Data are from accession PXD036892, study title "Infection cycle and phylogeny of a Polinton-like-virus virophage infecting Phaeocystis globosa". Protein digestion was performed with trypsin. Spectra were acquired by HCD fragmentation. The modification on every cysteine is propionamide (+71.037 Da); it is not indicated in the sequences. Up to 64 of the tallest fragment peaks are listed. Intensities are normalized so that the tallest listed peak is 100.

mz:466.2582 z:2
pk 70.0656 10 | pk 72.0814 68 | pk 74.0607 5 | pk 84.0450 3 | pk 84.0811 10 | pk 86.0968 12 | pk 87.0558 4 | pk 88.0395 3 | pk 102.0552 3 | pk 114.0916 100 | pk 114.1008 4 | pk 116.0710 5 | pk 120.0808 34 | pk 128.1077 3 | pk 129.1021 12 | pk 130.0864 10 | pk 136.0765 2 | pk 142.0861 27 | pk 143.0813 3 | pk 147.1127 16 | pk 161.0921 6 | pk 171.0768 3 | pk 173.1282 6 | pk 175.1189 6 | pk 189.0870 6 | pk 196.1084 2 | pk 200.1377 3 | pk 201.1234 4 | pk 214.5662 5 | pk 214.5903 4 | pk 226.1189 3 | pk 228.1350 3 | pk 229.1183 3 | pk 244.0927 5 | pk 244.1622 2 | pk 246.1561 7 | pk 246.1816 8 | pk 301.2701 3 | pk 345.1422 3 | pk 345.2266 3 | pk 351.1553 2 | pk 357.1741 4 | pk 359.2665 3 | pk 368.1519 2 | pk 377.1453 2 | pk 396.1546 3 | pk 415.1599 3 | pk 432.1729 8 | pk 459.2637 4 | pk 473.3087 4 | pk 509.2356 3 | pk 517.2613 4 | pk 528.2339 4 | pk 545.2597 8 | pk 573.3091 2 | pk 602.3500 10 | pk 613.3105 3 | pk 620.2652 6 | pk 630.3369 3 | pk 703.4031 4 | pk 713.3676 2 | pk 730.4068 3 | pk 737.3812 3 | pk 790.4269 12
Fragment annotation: 147.1127 y1; 246.1816 y2; 359.2665 y3; 473.3087 y4; 602.3500 y5; 703.4031 y6; 790.4269 y7; 142.0861 b1; 229.1183 b2; 129.1021 y1-H2O; 130.0864 y1-NH3; 114.0916 a1; 201.1234 a2; 161.0921 internal ST-CO; 171.0768 internal ST-H2O; 189.0870 internal ST; 200.1377 internal NI-CO; 228.1350 internal NI; 244.0927 internal EN; 345.1422 internal TEN; 357.1741 internal ENI; 432.1729 internal STEN; 72.0814 V immonium; 74.0607 T immonium; 84.0450 E-H2O immonium; 84.0811 K-NH3 immonium; 86.0968 L/I immonium; 87.0558 N immonium; 102.0552 E immonium
Likeliest peptide: [Acetyl]-VSTENIVK (very strong)
Mass error: -0.4 ppm
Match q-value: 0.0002
Observed mass: 930.502 Da